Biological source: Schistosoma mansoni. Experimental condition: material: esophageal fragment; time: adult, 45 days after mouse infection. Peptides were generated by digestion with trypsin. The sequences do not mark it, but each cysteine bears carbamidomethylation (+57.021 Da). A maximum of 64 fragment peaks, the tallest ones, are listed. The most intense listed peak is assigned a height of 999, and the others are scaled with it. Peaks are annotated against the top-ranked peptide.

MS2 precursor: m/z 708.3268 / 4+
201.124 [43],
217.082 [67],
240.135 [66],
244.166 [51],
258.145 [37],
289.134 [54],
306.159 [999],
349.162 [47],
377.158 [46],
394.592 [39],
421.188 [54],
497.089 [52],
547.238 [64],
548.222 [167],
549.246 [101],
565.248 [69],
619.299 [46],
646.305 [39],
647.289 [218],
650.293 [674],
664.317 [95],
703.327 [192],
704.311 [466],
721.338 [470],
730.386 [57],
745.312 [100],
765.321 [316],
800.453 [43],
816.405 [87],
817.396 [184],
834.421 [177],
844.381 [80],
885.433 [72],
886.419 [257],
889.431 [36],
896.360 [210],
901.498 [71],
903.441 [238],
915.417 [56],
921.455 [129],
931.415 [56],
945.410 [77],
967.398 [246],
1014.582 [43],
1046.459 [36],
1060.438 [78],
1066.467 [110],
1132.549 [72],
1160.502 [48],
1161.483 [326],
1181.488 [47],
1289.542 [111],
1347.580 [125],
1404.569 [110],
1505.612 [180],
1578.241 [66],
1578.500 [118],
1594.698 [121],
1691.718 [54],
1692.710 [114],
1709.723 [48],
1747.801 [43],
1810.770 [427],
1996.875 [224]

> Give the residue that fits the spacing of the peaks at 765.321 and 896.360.
It works out to 131.039, which fits methionine (M) (residue mass 131.040).

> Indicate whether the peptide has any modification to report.
No, there is none to report.

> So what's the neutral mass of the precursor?
With 1.00728 as the proton mass, (m/z − 1.00728) × 4 = 2829.278 Da.

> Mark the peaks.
[(306.159, "y2 +MR"), (421.188, "y3 +D"), (549.246, "y4 +Q"), (650.293, "y5 +T"), (765.321, "y6 +D"), (896.360, "y7 +M"), (967.398, "y8 +A"), (1066.467, "y9 +V"), (1181.488, "y10 +D"), (1594.698, "y14"), (1709.723, "y15 +D"), (1810.770, "y16 +T"), (1996.875, "y18 +SV"), (565.248, "b6"), (664.317, "b7 +V"), (721.338, "b8 +G"), (834.421, "b9 +I"), (921.455, "b10 +S"), (289.134, "y2-NH3"), (1691.718, "y15-H2O"), (1692.710, "y15-NH3"), (377.158, "b4-NH3"), (547.238, "b6-H2O"), (548.222, "b6-NH3"), (646.305, "b7-H2O"), (647.289, "b7-NH3"), (703.327, "b8-H2O"), (704.311, "b8-NH3"), (816.405, "b9-H2O"), (817.396, "b9-NH3"), (903.441, "b10-H2O"), (1747.801, "b18-NH3"), (201.124, "IS internal"), (217.082, "TD internal"), (240.135, "GIS-H2O internal"), (258.145, "GIS internal")]

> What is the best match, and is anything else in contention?
1. QAGHGNVGISVTDEAGRDVAMDTQDMR - confident